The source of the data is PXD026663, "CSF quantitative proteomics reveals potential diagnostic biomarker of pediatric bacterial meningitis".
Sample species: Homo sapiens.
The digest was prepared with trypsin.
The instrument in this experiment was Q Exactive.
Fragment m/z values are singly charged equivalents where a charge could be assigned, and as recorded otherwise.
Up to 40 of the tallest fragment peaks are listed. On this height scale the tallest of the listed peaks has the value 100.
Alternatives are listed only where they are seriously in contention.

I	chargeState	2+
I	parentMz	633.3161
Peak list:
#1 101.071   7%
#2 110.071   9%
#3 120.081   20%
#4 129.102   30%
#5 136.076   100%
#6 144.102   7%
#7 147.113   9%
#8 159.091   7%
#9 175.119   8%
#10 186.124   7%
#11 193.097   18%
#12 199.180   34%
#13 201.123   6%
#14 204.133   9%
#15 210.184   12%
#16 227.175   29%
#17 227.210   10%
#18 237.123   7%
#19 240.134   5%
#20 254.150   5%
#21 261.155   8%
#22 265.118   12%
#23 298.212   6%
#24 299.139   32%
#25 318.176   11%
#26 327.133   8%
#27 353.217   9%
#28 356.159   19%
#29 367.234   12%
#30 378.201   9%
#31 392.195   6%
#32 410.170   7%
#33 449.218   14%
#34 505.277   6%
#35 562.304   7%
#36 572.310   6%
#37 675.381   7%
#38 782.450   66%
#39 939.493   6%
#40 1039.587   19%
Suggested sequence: YYTYLIM[Carbamidomethyl]NK (0.70)
Measured neutral mass: 1264.618 Da
Fragment ions: imm Y (136.076), a2 (299.139), y1-H2O (129.102), y3 (449.218), int(TYL) (378.201), y1 (147.113), y2 (261.155), b2 (327.133), b3-H2O (410.170), y4 (562.304), y5 (675.381), y7 (939.493)